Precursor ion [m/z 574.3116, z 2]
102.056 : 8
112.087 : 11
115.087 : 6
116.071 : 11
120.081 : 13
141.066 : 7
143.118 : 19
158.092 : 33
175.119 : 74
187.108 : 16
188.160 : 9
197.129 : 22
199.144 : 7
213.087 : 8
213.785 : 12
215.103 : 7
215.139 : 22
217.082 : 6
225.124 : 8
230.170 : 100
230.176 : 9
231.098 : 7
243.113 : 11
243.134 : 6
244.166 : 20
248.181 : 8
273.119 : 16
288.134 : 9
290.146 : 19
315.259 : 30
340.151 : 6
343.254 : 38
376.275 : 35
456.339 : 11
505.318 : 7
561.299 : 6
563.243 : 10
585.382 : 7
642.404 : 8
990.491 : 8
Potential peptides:
1. [TMT6plex]-LIEGSEDR | 0.99
Elemental formula: C45[13C]4H83N12[15N]O18
Calculated mass: 1146.6084 Da
Mass error: +0.3 ppm
Explained intensity: 55%
Cleavages seen: 6 of 7
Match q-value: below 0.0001
Protein's organism: Drosophila melanogaster
Order not shown by the fragments: S5-E6
Peak labels: 175.119: y1 | 290.146: y2 | 563.243: y5 | 343.254: b1 | 456.339: b2 | 585.382: b3 | 642.404: b4 | 158.092: y1-17 | 273.119: y2-17 | 315.259: a1 | 102.056: imm E | 112.087: imm R-17 | 230.170: tag ion

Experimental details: Sample species: Drosophila melanogaster. Sample conditions: material: whole embryos; time: 3-5 h after egg laying (post-MZT); extract: iPOND streptavidin pull-down of EdU-labelled nascent chromatin; multiplexed conditions: EdU pulse and thymidine chase replicates. Digestion enzyme: trypsin. Dissociation method: HCD.